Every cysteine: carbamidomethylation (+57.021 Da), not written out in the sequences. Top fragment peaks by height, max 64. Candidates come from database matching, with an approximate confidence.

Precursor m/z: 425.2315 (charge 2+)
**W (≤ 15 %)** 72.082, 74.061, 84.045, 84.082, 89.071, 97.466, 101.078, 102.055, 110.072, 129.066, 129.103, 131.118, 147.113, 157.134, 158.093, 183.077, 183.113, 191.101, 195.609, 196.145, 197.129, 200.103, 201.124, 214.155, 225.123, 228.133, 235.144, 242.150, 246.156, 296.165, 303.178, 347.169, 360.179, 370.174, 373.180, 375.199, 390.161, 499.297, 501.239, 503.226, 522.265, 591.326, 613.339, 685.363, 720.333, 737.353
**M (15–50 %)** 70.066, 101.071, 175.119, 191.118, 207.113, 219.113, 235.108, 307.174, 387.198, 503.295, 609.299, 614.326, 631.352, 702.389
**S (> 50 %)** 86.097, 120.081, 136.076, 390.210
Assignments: immonium Q-17 at 84.045, immonium L/I at 86.097, immonium Q at 101.071, immonium F at 120.081, int(GA) at 129.066, y1-17 at 158.093, y1 at 175.119, int(IS-18) at 183.113, a2 at 191.118, y4^2 at 195.609, int(AQ) at 200.103, int(IS) at 201.124, int(QI-28) at 214.155, b2 at 219.113, int(QI) at 242.150, y2 at 246.156, y3 at 303.178, y6-18^2 at 307.174, b3 at 347.169, y4-17 at 373.180, y4 at 390.210, y5 at 503.295, y6-18 at 613.339, y6-17 at 614.326, y6 at 631.352, y7-17 at 685.363, y7 at 702.389
Best candidate: FAQISGAR
Probability: 75%
Other contenders: FAQLSGAR (prob. 20%)
These differ only by I and L, which have the same mass.

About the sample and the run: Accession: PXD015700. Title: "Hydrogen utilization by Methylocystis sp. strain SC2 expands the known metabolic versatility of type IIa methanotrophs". The sample was obtained from Methylocystis hydrogenophila. The proteins were cleaved with trypsin. Source instrument: Q Exactive.